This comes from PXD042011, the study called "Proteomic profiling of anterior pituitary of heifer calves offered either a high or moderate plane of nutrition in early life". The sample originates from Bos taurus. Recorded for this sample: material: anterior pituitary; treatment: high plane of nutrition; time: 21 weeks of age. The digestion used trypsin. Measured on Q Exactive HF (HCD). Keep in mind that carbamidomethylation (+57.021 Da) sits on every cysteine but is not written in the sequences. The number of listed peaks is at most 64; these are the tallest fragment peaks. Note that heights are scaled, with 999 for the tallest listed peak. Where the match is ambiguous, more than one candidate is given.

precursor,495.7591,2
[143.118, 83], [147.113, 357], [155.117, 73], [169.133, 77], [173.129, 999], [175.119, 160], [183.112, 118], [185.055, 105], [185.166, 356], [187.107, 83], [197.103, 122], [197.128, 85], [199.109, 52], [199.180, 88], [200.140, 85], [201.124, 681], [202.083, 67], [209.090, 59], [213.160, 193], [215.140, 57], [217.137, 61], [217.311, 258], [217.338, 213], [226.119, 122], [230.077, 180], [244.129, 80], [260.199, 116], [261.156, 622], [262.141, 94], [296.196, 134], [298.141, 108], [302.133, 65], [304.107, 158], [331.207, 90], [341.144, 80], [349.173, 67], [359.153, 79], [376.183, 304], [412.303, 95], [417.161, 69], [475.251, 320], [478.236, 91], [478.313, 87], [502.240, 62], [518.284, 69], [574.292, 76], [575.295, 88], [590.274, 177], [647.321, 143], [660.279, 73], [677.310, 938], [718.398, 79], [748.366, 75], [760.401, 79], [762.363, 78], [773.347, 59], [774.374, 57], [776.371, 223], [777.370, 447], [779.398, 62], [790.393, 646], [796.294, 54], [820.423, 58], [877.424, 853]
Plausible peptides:
- ISISDVDNK | 99%
PTMs: none
Elemental formula: C41H71N11O17
Error: +0.7 ppm
Share of listed intensity explained: 57%
Bond coverage: 8 of 8
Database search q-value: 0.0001
Marked peaks:
mz,ion
147.113,y1
173.129,a2
183.112,b2-18
201.124,b2
202.083,internal DN-28
230.077,internal DN
244.129,y2-17
261.156,y2
296.196,b3-18
302.133,internal SDV
359.153,y3-17
376.183,y3
417.161,internal SDVD
475.251,y4
590.274,y5
660.279,y6-17
677.310,y6
790.393,y7
877.424,y8